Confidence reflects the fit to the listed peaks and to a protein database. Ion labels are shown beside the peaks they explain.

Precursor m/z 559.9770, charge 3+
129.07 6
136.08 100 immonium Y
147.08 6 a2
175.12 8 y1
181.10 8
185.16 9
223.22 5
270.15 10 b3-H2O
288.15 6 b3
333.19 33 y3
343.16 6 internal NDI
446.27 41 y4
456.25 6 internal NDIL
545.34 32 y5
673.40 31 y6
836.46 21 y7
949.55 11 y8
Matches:
1) SSLVNDILYQVLASR (prob. 0.99)
Chemical formula: C74H124N20O24
Calculated monoisotopic mass: 1676.9097 Da
Precursor error: -0.3 ppm
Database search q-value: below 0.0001

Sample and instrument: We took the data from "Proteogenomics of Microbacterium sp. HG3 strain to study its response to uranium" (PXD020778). Origin (species): Microbacterium sp. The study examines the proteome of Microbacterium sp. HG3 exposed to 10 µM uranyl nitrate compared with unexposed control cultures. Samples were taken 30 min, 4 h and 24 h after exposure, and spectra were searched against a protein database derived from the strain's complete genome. Recorded for this sample: strain: HG3. Digestion of the proteins employed trypsin. Measured on Q Exactive HF.